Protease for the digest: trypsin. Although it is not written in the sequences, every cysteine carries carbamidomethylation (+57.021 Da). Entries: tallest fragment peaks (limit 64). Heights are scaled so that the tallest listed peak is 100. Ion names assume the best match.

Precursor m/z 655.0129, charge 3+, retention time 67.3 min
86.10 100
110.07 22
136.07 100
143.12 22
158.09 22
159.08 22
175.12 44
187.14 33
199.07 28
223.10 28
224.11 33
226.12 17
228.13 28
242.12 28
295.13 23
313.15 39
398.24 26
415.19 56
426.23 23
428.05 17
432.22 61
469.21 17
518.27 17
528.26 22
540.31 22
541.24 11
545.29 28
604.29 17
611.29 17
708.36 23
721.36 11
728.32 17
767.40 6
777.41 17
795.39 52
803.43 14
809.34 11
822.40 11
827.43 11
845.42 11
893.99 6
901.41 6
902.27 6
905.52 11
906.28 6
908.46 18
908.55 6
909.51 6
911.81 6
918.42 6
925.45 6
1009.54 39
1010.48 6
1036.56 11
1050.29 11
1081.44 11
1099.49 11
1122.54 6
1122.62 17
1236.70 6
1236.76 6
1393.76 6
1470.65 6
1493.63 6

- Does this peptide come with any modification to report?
  No, there is none to report.

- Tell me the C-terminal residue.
  The residue is arginine (R).

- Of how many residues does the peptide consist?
  It has 19 residues.

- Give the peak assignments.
  175.12 y1 | 432.22 y4 | 545.29 y5 | 708.36 y6 | 795.39 y7 | 908.46 y8 | 1009.54 y9 | 1122.62 y10 | 1393.76 y13 | 728.32 b8 | 158.09 y1-NH3 | 415.19 y4-NH3 | 528.26 y5-NH3 | 777.41 y7-H2O | 313.15 int. PGSA | 426.23 int. PGSAL | 86.10 imm. L/I

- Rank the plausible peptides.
  GMLNPGSALLTLSYLGAER, probability 0.99

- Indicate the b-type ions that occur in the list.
  b8.